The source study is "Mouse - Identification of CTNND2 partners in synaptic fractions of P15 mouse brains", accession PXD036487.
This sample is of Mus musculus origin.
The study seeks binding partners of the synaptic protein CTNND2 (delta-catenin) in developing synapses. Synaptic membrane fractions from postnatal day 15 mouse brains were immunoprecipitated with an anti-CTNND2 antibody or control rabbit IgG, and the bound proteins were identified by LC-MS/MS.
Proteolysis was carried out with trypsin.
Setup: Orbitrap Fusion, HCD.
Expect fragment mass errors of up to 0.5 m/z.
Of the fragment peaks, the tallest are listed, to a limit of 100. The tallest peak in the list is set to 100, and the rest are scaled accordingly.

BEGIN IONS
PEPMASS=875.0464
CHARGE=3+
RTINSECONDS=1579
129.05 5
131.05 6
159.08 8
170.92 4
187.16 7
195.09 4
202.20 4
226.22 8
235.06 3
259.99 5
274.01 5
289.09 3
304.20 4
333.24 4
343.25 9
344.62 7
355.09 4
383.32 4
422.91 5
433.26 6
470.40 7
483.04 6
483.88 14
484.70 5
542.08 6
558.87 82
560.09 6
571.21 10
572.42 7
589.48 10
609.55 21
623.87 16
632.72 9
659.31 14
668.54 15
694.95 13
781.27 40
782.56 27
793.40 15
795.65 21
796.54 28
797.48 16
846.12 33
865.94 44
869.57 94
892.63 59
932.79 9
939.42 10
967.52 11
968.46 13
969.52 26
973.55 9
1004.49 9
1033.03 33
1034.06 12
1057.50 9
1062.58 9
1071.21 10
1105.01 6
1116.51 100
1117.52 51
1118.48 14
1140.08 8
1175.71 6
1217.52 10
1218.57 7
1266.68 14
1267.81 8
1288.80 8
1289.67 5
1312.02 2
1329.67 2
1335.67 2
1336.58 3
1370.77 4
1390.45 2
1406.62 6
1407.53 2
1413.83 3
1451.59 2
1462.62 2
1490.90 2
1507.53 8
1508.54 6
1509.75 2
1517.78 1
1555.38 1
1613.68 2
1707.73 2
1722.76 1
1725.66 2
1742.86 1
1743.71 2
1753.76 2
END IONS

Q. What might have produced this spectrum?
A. SADAGSQKDSDDSAATPQDETIEER [very strong]

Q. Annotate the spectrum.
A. 1116.51 (y9), 558.87 (y9++), 1117.52 (y9 13C), 781.27 (y14++), 846.12 (y24+++), 609.55 (y10++), 623.87 (b13-H2O++), 668.54 (b14++), 659.31 (b14-H2O++), 694.95 (b15-H2O++), 1217.52 (y10), 589.48 (b12++), 632.72 (b13++), 1062.58 (b11), 1140.08 (y21++), 1507.53 (b16), 159.08 (b2), 1218.57 (y10 13C), 1508.54 (b16 13C), 1175.71 (y22++), 131.05 (a2), 1406.62 (b15), 433.26 (y3), 274.01 (b3), 304.20 (y2), 1335.67 (b14), 1407.53 (b15 13C)

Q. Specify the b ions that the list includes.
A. b2, b3, b11, b12, b13, b14, b15 and b16.